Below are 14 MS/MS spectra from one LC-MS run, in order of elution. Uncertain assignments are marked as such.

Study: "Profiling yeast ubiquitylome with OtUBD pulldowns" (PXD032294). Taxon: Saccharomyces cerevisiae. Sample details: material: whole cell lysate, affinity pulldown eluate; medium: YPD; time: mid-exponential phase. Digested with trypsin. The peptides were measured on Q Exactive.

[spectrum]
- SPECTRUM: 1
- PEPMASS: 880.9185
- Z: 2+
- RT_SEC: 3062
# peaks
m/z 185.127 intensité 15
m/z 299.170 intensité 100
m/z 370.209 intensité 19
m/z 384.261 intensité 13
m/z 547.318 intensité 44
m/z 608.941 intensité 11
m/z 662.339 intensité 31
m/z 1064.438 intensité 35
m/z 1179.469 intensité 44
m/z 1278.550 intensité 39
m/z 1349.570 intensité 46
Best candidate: IANIAVDGDDDN(deam)GTNKK
Estimated probability: 0.98
Chemical formula: C71H117N21O31; Matched intensity: 94%
What each peak is:
547.318 → y5+
662.339 → y6+
1064.438 → y10+
1179.469 → y11+
1278.550 → y12+
1349.570 → y13+
185.127 → b2+
299.170 → b3+
370.209 → int(ANIA)

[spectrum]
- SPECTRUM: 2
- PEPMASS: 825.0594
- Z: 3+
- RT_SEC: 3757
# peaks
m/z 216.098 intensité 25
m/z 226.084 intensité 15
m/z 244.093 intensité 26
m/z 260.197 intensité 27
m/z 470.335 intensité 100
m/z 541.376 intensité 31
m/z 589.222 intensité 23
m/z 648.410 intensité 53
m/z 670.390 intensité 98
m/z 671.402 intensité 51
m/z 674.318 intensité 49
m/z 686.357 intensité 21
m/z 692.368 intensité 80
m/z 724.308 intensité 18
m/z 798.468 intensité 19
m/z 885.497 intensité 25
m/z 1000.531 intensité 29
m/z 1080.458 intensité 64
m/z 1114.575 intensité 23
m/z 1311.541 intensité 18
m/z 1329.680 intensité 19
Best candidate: ENNSNNN(deam)KNINTNDSQEAPILK as its M+1 isotope
Estimated probability: 0.15
Could also be: ENNSN(deam)NNKNINTNDSQEAPILK as its M+1 isotope, 0.15; ENN(deam)SNNNKNINTNDSQEAPILK as its M+1 isotope, 0.15; ENNSNN(deam)NKNINTNDSQEAPILK as its M+1 isotope, 0.15
What each peak is (first sequence):
260.197 → y2+
470.335 → y4+
541.376 → y5+
798.468 → y7+
885.497 → y8+
1000.531 → y9+
1114.575 → y10+
1329.680 → y12+
244.093 → b2+
226.084 → b2-H2O+
216.098 → a2+

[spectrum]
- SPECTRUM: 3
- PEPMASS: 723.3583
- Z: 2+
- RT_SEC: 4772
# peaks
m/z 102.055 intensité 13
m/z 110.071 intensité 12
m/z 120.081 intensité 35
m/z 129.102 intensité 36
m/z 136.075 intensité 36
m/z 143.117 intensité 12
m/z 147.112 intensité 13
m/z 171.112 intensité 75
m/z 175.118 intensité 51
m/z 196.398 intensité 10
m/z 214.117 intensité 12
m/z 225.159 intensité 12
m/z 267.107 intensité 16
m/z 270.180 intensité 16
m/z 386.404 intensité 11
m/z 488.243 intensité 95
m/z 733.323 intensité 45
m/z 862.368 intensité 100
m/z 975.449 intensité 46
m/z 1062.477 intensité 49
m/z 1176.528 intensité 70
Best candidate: VAVNSLENMPSQ(deam)R
Estimated probability: 0.95
Chemical formula: C59H100N18O22S; Matched intensity: 76%
What each peak is:
175.118 → y1+
488.243 → y4+
733.323 → y6+
862.368 → y7+
975.449 → y8+
1062.477 → y9+
1176.528 → y10+
171.112 → b2+
270.180 → b3+
143.117 → a2+
214.117 → int(VN)
102.055 → E immonium

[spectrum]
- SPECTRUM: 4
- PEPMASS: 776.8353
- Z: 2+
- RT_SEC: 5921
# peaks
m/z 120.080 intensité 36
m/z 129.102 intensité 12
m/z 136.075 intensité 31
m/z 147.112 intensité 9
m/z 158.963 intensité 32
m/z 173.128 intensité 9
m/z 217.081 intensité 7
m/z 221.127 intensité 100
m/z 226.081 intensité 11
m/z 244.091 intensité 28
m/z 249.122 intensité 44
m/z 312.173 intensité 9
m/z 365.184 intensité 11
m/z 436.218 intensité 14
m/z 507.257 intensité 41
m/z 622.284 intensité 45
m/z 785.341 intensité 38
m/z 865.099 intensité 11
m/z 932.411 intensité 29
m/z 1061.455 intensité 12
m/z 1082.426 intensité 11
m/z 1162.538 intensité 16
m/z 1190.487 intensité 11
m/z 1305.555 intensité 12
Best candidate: TFNEEFYN(deam)AASMK
Estimated probability: 0.99
Chemical formula: C69H97N15O24S; Matched intensity: 81%
What each peak is:
147.112 → y1+
365.184 → y3+
436.218 → y4+
507.257 → y5+
622.284 → y6+
785.341 → y7+
932.411 → y8+
1061.455 → y9+
1190.487 → y10+
249.122 → b2+
129.102 → y1-H2O+
221.127 → a2+
226.081 → int(NE-H2O)
244.091 → int(NE)
120.080 → F immonium
136.075 → Y immonium

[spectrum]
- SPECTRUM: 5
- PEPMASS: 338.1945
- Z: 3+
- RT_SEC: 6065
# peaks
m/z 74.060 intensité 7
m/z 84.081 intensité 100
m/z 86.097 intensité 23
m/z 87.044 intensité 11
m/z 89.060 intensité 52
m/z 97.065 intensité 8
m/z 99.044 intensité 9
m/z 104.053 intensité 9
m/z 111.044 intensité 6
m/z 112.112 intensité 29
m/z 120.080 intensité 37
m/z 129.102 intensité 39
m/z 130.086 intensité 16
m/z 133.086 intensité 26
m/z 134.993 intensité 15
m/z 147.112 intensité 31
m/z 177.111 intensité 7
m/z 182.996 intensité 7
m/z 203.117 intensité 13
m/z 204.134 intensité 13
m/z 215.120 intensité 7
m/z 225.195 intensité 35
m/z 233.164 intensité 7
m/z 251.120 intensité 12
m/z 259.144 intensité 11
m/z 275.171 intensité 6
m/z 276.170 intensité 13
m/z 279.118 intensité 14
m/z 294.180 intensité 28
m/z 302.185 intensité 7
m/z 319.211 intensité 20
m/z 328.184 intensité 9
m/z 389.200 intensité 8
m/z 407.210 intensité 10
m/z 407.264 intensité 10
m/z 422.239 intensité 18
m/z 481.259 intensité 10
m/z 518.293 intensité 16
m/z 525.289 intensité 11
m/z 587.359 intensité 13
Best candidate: KFMPTLFK as its M+1 isotope
Estimated probability: 0.95
Chemical formula: C50H78N10O10S; Matched intensity: 51%
What each peak is:
147.112 → y1+
74.060 → y1++
294.180 → y2+
407.264 → y3+
204.134 → y3++
276.170 → b2+
407.210 → b3+
129.102 → y1-H2O+
130.086 → y1-NH3+
587.359 → y5-H2O+
259.144 → b2-NH3+
389.200 → b3-H2O+
84.081 → K-NH3 immonium
86.097 → L/I immonium
104.053 → M immonium
120.080 → F immonium

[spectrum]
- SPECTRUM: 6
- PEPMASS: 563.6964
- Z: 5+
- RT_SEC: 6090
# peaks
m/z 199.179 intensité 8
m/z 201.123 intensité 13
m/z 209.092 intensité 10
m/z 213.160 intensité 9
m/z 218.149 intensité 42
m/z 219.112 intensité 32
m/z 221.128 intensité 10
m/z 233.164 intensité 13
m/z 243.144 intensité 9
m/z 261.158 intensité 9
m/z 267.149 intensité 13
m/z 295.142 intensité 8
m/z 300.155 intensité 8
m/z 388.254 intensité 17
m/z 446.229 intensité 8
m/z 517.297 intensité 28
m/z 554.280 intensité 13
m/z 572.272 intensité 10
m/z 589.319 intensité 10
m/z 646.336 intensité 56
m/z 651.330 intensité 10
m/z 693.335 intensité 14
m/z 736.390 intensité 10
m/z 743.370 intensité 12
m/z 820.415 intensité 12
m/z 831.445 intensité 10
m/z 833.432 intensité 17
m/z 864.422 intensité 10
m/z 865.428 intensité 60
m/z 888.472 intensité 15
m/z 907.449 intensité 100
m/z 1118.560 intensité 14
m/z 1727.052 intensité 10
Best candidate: INKYESSPSHIELVVTEK(gg)EEAVAK
Estimated probability: 0.40
What each peak is:
218.149 → y2+
388.254 → y4+
517.297 → y5+
646.336 → y6+
888.472 → y7+
1118.560 → y9+
820.415 → y21+++
572.272 → b10++
693.335 → b12++
201.123 → y2-NH3+
300.155 → int(EAV)

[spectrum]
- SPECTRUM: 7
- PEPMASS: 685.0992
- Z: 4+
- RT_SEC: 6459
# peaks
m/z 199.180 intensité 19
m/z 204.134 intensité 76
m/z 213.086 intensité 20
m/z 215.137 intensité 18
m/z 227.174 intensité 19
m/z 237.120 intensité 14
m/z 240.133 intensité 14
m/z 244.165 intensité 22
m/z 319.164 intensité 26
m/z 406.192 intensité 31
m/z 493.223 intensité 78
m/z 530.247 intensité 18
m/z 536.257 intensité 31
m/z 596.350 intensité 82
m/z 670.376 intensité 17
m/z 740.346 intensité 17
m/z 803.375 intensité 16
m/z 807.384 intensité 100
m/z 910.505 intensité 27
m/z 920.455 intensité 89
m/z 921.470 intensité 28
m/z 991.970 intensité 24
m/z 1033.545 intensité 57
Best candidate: KQFEVAHQAEWHNVILSNISSN(deam)GK
Estimated probability: 0.90
Chemical formula: C121H185N35O38; Matched intensity: 62%
What each peak is:
204.134 → y2+
319.164 → y3+
406.192 → y4+
493.223 → y5+
807.384 → y8+
920.455 → y9+
1033.545 → y10+
803.375 → b13++
240.133 → b2-NH3+
199.180 → int(IL-CO)
227.174 → int(IL)

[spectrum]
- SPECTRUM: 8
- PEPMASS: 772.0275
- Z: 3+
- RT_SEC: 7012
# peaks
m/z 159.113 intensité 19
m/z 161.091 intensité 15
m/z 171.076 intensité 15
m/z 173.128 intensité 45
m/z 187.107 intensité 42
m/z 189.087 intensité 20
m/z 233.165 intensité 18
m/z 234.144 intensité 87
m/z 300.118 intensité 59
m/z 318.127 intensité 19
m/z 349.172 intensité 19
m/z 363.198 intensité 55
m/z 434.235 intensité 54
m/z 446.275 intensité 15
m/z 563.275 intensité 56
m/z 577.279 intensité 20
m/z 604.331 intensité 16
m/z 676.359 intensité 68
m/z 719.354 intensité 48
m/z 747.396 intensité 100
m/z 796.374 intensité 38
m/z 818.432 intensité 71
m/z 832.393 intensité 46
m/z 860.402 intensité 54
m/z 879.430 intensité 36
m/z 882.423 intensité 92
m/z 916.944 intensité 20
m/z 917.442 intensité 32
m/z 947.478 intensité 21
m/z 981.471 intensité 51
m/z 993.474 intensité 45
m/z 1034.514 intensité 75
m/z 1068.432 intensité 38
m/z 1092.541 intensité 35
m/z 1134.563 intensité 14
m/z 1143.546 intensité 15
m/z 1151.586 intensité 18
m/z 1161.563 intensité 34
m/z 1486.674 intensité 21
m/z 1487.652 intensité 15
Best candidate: TSEYLGAPSC(mmts)RPTIVDEVDSK as its M+1 isotope
Estimated probability: 0.90
Chemical formula: C97H157N25O36S2; Matched intensity: 25%
What each peak is:
234.144 → y2+
349.172 → y3+
577.279 → y5+
796.374 → y14++
860.402 → y16++
916.944 → y17++
189.087 → b2+
318.127 → b3+
171.076 → b2-H2O+
300.118 → b3-H2O+
161.091 → a2+
917.442 → y17++ M+1

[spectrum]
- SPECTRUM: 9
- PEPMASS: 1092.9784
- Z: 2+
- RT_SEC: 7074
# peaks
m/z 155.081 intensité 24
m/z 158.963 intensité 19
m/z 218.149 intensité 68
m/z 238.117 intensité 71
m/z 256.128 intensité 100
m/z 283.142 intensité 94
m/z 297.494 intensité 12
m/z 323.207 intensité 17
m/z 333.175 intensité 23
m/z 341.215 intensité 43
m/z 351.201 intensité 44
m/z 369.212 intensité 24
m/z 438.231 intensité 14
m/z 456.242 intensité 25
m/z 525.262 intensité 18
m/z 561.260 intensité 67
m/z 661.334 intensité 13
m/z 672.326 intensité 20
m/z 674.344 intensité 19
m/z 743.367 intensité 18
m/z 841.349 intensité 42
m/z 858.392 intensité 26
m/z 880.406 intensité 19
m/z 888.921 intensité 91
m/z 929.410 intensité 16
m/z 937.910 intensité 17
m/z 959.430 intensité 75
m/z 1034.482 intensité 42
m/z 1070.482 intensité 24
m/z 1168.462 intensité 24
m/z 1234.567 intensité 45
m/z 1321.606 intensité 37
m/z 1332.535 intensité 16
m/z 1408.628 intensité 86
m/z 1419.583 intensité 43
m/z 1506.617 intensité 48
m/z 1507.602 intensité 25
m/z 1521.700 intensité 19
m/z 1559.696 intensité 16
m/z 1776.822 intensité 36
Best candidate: FYPGTLSSFQTDS(ph)INNDAK
Estimated probability: 0.98
Chemical formula: C93H138N23O36P; Matched intensity: 76%
What each peak is:
218.149 → y2+
333.175 → y3+
561.260 → y5+
674.344 → y6+
841.349 → y7+
1332.535 → y11+
1419.583 → y12+
1506.617 → y13+
937.910 → y17++
743.367 → y7-H3PO4+
858.392 → y8-H3PO4+
959.430 → y9-H3PO4+
1234.567 → y11-H3PO4+
1321.606 → y12-H3PO4+
1408.628 → y13-H3PO4+
1521.700 → y14-H3PO4+
1776.822 → y17-H3PO4+
888.921 → y17-H3PO4++
661.334 → b6-H2O+
283.142 → a2+
155.081 → int(PG)
238.117 → int(PGT-H2O)
256.128 → int(PGT)
369.212 → int(PGTL)
456.242 → int(PGTLS)

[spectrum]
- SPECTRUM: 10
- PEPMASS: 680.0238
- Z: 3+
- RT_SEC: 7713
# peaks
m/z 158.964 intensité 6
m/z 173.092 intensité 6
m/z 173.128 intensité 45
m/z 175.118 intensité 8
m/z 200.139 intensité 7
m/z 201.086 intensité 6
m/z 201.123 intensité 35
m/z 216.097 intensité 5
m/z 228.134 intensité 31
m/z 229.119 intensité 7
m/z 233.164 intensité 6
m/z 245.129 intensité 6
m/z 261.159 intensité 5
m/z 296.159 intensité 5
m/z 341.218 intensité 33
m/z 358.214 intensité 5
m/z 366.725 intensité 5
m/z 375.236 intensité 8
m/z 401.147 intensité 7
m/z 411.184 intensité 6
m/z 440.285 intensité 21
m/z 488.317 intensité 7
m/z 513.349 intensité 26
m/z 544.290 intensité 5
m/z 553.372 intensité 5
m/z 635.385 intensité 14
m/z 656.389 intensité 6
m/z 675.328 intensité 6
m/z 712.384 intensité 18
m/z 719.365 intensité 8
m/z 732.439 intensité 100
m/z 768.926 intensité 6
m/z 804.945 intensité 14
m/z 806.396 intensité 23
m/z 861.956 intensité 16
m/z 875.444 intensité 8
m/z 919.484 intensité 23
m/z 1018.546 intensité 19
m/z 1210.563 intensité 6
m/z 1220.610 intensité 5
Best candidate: SILFHNYSSQQPFILSR as its M+1 isotope
Estimated probability: 0.99
Chemical formula: C94H141N25O26; Matched intensity: 48%
What each peak is:
175.118 → y1+
375.236 → y3+
488.317 → y4+
635.385 → y5+
732.439 → y6+
366.725 → y6++
201.123 → b2+
712.384 → b6+
875.444 → b7+
245.129 → y2-NH3+
358.214 → y3-NH3+
173.128 → a2+
216.097 → int(SQ)
233.164 → int(LF-CO)
261.159 → int(LF)

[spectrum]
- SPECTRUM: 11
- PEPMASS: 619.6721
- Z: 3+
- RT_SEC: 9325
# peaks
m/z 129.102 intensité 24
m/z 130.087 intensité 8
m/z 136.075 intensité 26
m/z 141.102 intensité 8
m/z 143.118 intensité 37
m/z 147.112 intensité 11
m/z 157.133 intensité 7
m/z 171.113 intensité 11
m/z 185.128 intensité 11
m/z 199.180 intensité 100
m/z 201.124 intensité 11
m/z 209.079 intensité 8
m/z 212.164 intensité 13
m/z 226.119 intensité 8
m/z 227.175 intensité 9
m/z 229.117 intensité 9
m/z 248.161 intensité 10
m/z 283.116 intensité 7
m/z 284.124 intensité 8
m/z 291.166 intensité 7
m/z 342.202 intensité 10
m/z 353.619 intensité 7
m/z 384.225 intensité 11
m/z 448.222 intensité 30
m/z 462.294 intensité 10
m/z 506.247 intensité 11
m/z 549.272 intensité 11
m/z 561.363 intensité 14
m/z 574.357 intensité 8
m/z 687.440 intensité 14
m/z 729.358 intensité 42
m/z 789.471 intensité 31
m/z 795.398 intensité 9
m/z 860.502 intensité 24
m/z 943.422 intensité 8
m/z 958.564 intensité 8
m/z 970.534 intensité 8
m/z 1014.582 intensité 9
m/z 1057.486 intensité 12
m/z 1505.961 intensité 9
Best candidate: LPQFQDLGPADLVTLTK as its M+1 isotope
Estimated probability: 0.55
Could also be: LPQFQ(deam)DLGPADLVTLTK, 0.20; LPQ(deam)FQDLGPADLVTLTK, 0.15
The 1 Da shift has two readings: isotope or deamidation.
What each peak is (first sequence):
147.112 → y1+
248.161 → y2+
462.294 → y4+
561.363 → y5+
789.471 → y7+
860.502 → y8+
1014.582 → y10+
729.358 → b6+
129.102 → y1-H2O+
130.087 → y1-NH3+
226.119 → int(GPA)
284.124 → int(PAD)

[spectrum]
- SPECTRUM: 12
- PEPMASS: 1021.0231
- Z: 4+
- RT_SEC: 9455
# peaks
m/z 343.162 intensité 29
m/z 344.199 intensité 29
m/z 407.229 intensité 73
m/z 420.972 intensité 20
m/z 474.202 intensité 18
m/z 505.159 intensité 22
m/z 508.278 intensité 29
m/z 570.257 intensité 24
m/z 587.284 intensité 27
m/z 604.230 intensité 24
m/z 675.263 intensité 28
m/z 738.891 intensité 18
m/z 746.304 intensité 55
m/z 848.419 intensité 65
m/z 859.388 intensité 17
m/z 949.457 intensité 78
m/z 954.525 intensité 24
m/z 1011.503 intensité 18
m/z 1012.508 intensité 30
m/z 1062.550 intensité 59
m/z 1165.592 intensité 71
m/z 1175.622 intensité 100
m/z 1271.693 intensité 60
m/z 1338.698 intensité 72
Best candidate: LMVENPPPYILARPNEDNILEWHYIITGPADTPYK as its M+1 isotope
Estimated probability: 0.85
Chemical formula: C189H283N45O54S; Matched intensity: 63%
What each peak is:
407.229 → y3+
508.278 → y4+
848.419 → y8+
949.457 → y9+
1062.550 → y10+
1175.622 → y11+
344.199 → b3+
587.284 → b5+
1338.698 → b12+
570.257 → b5-NH3+
738.891 → b13-H2O++
343.162 → int(VEN)
474.202 → int(MVEN)

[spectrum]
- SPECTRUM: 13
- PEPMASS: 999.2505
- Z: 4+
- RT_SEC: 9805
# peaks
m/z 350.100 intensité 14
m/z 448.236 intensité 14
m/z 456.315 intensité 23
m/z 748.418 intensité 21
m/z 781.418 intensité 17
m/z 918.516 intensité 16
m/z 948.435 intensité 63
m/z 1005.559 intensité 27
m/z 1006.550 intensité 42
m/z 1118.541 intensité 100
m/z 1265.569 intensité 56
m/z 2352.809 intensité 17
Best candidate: GPDPEVYQHEIPGGQLTNLLFQAQQLGLGEQWAETK as its M+2 isotope
Estimated probability: 0.40
Could also be: GPDPEVYQHEIPGGQLTN(deam)LLFQAQQLGLGEQWAETK as its M+1 isotope, 0.10
The 1 Da shift has two readings: isotope or deamidation.
What each peak is (first sequence):
448.236 → y4+
948.435 → y8+
1118.541 → y10+
1265.569 → b11+

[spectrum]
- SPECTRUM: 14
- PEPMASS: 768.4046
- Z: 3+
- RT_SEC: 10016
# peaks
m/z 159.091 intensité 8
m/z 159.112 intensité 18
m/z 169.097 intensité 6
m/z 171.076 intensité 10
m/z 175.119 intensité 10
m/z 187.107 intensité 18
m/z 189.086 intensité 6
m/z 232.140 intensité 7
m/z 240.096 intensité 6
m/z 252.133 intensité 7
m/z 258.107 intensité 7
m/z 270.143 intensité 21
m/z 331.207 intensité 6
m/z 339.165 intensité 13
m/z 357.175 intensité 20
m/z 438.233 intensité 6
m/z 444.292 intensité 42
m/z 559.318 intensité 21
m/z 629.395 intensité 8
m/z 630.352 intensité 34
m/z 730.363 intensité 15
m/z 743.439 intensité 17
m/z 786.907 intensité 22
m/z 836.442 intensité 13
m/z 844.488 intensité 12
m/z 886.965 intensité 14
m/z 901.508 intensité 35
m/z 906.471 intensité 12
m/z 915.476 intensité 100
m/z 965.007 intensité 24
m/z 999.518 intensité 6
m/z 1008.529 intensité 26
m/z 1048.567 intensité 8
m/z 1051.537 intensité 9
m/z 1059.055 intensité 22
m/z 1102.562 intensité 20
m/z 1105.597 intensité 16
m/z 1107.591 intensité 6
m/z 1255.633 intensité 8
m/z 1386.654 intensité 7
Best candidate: unassigned